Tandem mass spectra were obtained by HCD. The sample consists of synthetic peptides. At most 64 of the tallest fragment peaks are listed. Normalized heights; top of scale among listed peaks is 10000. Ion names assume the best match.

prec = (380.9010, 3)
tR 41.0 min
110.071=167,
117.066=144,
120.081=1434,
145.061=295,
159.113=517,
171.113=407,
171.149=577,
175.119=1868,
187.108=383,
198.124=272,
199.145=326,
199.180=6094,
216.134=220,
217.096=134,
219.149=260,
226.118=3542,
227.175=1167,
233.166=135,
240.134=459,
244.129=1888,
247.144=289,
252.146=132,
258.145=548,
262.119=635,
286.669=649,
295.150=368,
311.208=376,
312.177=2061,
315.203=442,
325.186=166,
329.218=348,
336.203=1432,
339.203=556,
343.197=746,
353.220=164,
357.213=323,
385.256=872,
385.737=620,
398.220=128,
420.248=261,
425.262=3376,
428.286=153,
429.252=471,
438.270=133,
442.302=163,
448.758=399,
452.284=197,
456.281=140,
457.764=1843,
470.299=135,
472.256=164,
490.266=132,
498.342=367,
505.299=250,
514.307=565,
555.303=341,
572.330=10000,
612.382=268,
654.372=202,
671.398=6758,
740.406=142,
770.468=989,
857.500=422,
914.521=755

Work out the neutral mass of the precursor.
First m/z − 1.00728, then × 3: 1139.681 Da.

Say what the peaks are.
y1 +R 175.119 | y2 +H 312.177 | y3 +I 425.262 | y4 +F 572.330 | y4^2+ 286.669 | y5 +V 671.398 | y5^2+ 336.203 | y6 +V 770.468 | y6^2+ 385.737 | y7 +S 857.500 | y7^2+ 429.252 | y8 +G 914.521 | y8^2+ 457.764 | y9^2+ +L 514.307 | b2 +LL 227.175 | b5 +GSV 470.299 | y2-17 295.150 | y4-17 555.303 | y5-17 654.372 | y7-18^2+ 420.248 | y8-18^2+ 448.758 | y9-18^2+ 505.299 | b4-18 353.220 | b5-18 452.284 | a2 199.180 | a5 442.302 | int. GS-28 117.066 | int. GS 145.061 | int. SV-28 159.113 | int. LG 171.113 | int. VV-28 171.149 | int. SV 187.108 | int. VV 199.145 | int. VF-28 219.149 | int. GSV-18 226.118 | int. LGS-18 240.134 | int. GSV 244.129 | int. VF 247.144 | int. LGS 258.145 | int. GSVV 343.197 | int. LGSV 357.213 | int. FIH 398.220 | immonium H 110.071 | immonium F 120.081

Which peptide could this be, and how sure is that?
LLGSVVFIHR
Chance of being right: 99%
Not ruled out: none close

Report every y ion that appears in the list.
y1, y2, y3, y4, y5, y6, y7, y8 and y9.

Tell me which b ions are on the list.
b2 and b5.

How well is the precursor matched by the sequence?
The error is -0.3 ppm relative to the theoretical m/z of 380.9011.

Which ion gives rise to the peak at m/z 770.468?
m/z 770.468: y6, the last 6 residues (VVFIHR), charge 1+.